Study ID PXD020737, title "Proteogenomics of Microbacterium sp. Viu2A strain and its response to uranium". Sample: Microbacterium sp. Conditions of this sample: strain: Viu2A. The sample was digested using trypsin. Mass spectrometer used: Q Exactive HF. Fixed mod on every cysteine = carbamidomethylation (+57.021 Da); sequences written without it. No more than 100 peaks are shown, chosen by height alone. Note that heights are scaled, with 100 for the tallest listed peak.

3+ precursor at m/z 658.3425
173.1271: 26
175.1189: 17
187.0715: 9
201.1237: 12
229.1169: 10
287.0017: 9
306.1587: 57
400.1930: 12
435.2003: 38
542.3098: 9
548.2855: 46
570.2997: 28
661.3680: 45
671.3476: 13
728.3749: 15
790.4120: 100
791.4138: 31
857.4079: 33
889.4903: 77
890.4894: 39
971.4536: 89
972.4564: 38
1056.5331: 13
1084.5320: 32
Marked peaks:
790.41: y6
971.45: b9
306.16: y2
548.29: y4
661.37: y5
972.46: b9 iso1
435.20: y3
857.41: b8
1084.53: b10
791.41: y6 iso1
570.30: b5
175.12: y1
728.37: b7
671.35: b6
201.12: VE-CO internal
400.19: b3
229.12: VE internal
187.07: GE internal
Sequence: RQDGLTGENLVELLEMR 99%
PTMs: none
Formula: C82H141N25O29S
Precursor error: +0.5 ppm
Bonds covered: 13 of 16
Protein: 30S ribosomal protein S4 (rpsD, A0ACD4BAF8)
Measured neutral mass: 1972.006 Da